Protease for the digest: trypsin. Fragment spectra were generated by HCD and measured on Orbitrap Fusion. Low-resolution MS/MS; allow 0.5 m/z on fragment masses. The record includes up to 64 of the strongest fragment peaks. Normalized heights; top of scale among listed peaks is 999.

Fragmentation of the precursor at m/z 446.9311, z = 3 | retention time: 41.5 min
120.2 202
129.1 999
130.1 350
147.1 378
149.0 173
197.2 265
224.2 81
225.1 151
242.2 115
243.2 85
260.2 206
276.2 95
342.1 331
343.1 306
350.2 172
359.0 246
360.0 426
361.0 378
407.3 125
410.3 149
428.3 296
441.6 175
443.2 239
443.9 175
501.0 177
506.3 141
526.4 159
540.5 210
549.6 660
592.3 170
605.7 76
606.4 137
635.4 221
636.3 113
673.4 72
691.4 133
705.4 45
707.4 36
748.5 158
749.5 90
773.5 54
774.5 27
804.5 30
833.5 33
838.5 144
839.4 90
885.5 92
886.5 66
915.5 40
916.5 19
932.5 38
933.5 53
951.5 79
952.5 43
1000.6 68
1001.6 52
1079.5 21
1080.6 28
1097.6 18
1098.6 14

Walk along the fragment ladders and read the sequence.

The 3+ precursor ion, m/z 446.9311, has neutral mass 1337.771 Da.

y ladder, read from the C-terminal end, beginning with water plus a proton (19.018):
y1 147.1: +128.1 = K/Q
y2 260.2: +113.1 = L/I
y3 407.3: +147.1 = F
y4 506.3: +99.0 = V
y5 635.4: +129.1 = E
y6 748.5: +113.1 = L/I
y7 885.5: +137.0 = H
y8 1000.6: +115.1 = D
y9 1097.6: +97.0 = P
Difference between MH+ and the last y ion: 241.2 = possibly K/Q + L/I

Starting from a proton (1.007), the b series reads from the N-terminus:
b2 242.2: +241.2 = possibly K/Q + L/I
b? 833.5: +591.3 = a gap (residues unknown)
b? 932.5: +99.0 = V
b? 1079.5: +147.0 = F
Going from the last b ion to the whole peptide (MH+ minus water): 241.3 = possibly K/Q + L/I

Result: [gap 241.2]PDHLEVFL(K/Q), incomplete where a mass is shown. I and L are not distinguished.

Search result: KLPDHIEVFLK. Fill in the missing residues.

241.2: KL, 241.179 by calculation
The whole peptide comes to 1337.771 Da, against 1337.771 measured.

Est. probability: 99%
Fragment ions: imm. F = 120.2 | y1-H2O = 129.1 | y1 = 147.1 | b2-H2O = 224.2 | b2-NH3 = 225.1 | b2 = 242.2 | y2 = 260.2 | y3 = 407.3 | y7^2+ = 443.2 | y8^2+ = 501.0 | y4 = 506.3 | b9^2+ or y9-H2O^2+ = 540.5 | y9^2+ = 549.6 | y10^2+ = 605.7 | y5 = 635.4 | y5 isotope = 636.3 | y6 = 748.5 | y6 isotope = 749.5 | b7 = 833.5 | y7 = 885.5 | y7 isotope = 886.5 | b8-NH3 = 915.5 | b8-NH3 isotope = 916.5 | b8 = 932.5 | y8 = 1000.6 | y8 isotope = 1001.6 | b9 = 1079.5 | y9-NH3 = 1080.6 | y9 = 1097.6 | y9 isotope = 1098.6